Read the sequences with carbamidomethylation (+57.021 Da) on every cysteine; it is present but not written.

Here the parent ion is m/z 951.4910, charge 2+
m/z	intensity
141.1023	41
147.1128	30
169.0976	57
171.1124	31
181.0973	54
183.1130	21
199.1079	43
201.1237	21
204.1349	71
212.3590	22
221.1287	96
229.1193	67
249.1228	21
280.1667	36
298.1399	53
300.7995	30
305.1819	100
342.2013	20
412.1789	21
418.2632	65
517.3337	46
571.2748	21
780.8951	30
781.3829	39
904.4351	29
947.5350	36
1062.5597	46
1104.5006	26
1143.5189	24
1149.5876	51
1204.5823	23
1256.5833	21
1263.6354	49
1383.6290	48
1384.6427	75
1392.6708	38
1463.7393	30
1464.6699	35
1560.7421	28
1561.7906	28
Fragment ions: 141.1023 = internal PA-CO | 147.1128 = y1 | 169.0976 = internal PA | 201.1237 = a2 | 204.1349 = y2 | 229.1193 = b2 | 298.1399 = internal PAE | 305.1819 = y3 | 342.2013 = b3 | 412.1789 = internal PAEN | 418.2632 = y4 | 517.3337 = y5 | 780.8951 = y15^2 | 947.5350 = y9 | 1062.5597 = y10 | 1149.5876 = y11 | 1263.6354 = y12 | 1392.6708 = y13 | 1463.7393 = y14
Leading candidate: IDLPAENSN(deam)SETIVITGK
Estimated probability: 0.98
Competing matches: n/a
Formula: C81H136N20O32
Calculated mass: 1900.9630 Da
Bonds covered: 13 of 17
Protein match: Vigilin (Hdlbp, Q9Z1A6)
Organism: Rattus norvegicus
Order taken from the database: I1-D2, S10-I13

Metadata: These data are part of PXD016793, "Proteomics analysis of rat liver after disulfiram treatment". The sample was obtained from Rattus norvegicus. The sample: strain: Sprague-Dawley; material: liver; treatment: disulfiram; dose: 100 mg/kg body weight; medium: standard diet; time: 12 weeks. Enzyme: trypsin. Precursors were fragmented using HCD; instrument: Q Exactive.